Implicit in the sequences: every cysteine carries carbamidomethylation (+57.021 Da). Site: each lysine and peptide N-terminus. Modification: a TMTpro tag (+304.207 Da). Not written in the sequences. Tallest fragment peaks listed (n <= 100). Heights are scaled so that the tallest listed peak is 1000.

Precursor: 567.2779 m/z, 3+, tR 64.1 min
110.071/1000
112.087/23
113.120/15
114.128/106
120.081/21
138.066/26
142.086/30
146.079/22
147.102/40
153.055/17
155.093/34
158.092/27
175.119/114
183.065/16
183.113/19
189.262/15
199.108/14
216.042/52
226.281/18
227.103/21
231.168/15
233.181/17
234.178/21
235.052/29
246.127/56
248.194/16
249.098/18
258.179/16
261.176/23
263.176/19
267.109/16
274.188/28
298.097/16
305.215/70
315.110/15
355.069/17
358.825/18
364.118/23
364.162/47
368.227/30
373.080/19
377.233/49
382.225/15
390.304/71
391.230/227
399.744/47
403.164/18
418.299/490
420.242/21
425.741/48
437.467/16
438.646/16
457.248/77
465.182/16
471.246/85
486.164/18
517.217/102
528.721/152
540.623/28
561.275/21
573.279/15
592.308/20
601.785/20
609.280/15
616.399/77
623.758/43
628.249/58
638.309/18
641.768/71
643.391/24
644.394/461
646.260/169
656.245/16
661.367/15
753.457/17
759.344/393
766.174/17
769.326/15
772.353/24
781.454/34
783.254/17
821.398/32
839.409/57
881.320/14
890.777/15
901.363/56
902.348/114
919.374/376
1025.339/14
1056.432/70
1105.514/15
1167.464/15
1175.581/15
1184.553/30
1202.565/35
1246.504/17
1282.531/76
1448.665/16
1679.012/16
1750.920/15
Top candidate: LPEHCIEY(ph)VR, probability 0.99
PTMs: phosphorylation on Y8
Elemental formula: C66[13C]7H116N17[15N]2O23PS
Calculated mass: 1698.8125 Da
Matched intensity: 75%
Bonds covered: 8 of 9
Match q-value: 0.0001
Organism: Homo sapiens
Neutral mass: 1698.812 Da
What each peak is:
mz,ion
175.119,y1
274.188,y2
517.217,y3
646.260,y4
759.344,y5
919.374,y6
1056.432,y7
528.721,y7++
1282.531,y9
641.768,y9++
418.299,b1
644.394,b3
781.454,b4
391.230,b4++
471.246,b5++
592.308,b7++
158.092,y1-NH3
628.249,y4-H2O
901.363,y6-H2O
902.348,y6-NH3
1167.464,y8-H2O
382.225,b4-H2O++
390.304,a1
616.399,a3
753.457,a4
561.275,prec-H2O+++
199.108,internal-PE-CO
227.103,internal-PE
249.098,internal-EH-H2O
267.109,internal-EH
298.097,internal-HC
355.069,internal-EY(ph)-H2O
364.162,internal-PEH
373.080,internal-EY(ph)
403.164,internal-CIE
486.164,internal-IEY(ph)
110.071,immonium H
112.087,immonium R-NH3
216.042,immonium Y(ph)
305.215,whole tag

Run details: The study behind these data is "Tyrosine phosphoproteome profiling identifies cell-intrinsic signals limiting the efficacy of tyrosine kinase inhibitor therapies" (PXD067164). The origin of the sample is Homo sapiens. Recorded for this sample: material: cultured cancer cells; medium: RPMI-1640 with 10% FBS; extract: phosphotyrosine peptide immunoprecipitation then Fe-NTA enrichment. The protease here was trypsin. Acquired on Orbitrap Exploris 480 with HCD.